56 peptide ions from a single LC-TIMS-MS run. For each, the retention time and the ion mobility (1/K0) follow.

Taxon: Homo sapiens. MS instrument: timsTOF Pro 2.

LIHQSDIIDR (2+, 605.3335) RT 40.0 min; 1/K0 = 0.978
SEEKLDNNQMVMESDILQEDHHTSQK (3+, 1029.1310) RT 56.0 min; 1/K0 = 1.192
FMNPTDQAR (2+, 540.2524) RT 38.7 min; 1/K0 = 0.898
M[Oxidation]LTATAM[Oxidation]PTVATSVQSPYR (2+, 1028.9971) RT 58.8 min; 1/K0 = 1.225
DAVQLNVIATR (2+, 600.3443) RT 61.9 min; 1/K0 = 0.934
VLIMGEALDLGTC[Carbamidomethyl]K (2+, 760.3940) RT 80.7 min; 1/K0 = 1.033
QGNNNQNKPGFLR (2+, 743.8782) RT 34.4 min; 1/K0 = 1.028
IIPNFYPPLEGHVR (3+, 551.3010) RT 71.4 min; 1/K0 = 0.879
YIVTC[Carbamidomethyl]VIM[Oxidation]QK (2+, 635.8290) RT 57.1 min; 1/K0 = 0.986
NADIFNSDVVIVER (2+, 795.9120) RT 75.9 min; 1/K0 = 1.057
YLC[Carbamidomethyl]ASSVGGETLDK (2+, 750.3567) RT 52.3 min; 1/K0 = 1.044
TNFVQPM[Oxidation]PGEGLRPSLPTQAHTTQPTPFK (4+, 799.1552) RT 66.0 min; 1/K0 = 1.066
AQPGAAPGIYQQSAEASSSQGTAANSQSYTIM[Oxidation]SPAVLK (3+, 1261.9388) RT 70.5 min; 1/K0 = 1.216
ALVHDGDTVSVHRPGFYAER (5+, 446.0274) RT 45.8 min; 1/K0 = 0.834
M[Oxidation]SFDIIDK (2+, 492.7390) RT 56.7 min; 1/K0 = 0.858
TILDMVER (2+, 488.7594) RT 65.5 min; 1/K0 = 0.857
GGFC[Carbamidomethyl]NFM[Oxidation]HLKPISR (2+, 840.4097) RT 51.1 min; 1/K0 = 1.106
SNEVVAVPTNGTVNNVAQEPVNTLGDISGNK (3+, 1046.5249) RT 78.9 min; 1/K0 = 1.090
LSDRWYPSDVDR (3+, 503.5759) RT 51.8 min; 1/K0 = 0.832
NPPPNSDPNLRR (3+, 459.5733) RT 30.8 min; 1/K0 = 0.772
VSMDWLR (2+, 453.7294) RT 64.7 min; 1/K0 = 0.826
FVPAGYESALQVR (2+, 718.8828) RT 65.1 min; 1/K0 = 1.045
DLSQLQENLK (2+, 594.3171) RT 59.7 min; 1/K0 = 0.925
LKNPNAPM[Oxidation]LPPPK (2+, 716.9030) RT 39.5 min; 1/K0 = 1.005
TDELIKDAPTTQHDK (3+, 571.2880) RT 33.2 min; 1/K0 = 0.895
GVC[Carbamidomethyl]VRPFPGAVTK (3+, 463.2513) RT 49.1 min; 1/K0 = 0.791
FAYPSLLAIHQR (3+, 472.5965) RT 69.0 min; 1/K0 = 0.820
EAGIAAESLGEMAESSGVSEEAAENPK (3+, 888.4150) RT 73.1 min; 1/K0 = 1.115
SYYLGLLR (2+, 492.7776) RT 70.1 min; 1/K0 = 0.878
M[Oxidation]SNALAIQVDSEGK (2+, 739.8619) RT 52.1 min; 1/K0 = 0.990
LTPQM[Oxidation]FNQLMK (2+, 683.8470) RT 66.4 min; 1/K0 = 1.012
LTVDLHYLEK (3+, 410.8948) RT 63.7 min; 1/K0 = 0.781
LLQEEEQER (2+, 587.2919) RT 31.9 min; 1/K0 = 0.938
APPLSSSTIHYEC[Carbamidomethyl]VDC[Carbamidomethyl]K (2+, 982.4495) RT 52.0 min; 1/K0 = 1.203
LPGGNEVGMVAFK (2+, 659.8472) RT 66.0 min; 1/K0 = 0.985
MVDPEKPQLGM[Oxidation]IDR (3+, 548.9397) RT 51.5 min; 1/K0 = 0.846
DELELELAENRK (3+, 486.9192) RT 79.4 min; 1/K0 = 0.815
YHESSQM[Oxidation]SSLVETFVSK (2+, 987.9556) RT 59.2 min; 1/K0 = 1.175
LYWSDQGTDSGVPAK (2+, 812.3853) RT 56.4 min; 1/K0 = 1.065
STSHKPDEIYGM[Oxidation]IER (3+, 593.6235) RT 38.6 min; 1/K0 = 0.885
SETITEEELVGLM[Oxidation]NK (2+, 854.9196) RT 66.5 min; 1/K0 = 1.099
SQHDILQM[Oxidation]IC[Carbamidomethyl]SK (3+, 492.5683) RT 49.6 min; 1/K0 = 0.786
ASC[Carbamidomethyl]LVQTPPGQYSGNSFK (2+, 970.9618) RT 57.5 min; 1/K0 = 1.152
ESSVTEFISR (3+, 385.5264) RT 69.0 min; 1/K0 = 0.729
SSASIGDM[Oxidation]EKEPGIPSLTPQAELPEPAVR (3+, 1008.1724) RT 75.9 min; 1/K0 = 1.038
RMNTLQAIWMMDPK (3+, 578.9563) RT 76.9 min; 1/K0 = 0.889
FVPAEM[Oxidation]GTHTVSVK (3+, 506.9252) RT 38.7 min; 1/K0 = 0.840
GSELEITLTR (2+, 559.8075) RT 60.2 min; 1/K0 = 0.906
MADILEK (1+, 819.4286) RT 61.3 min; 1/K0 = 1.166
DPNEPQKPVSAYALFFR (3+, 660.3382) RT 78.9 min; 1/K0 = 0.943
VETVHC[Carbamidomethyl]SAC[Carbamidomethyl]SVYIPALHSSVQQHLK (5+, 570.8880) RT 57.9 min; 1/K0 = 0.910
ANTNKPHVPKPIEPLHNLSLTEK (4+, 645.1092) RT 52.2 min; 1/K0 = 0.972
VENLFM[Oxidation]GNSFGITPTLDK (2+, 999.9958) RT 84.1 min; 1/K0 = 1.172
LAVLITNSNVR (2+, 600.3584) RT 58.3 min; 1/K0 = 0.933
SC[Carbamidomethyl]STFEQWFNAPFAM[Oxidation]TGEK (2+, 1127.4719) RT 89.4 min; 1/K0 = 1.237
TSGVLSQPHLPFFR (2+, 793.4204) RT 75.5 min; 1/K0 = 1.092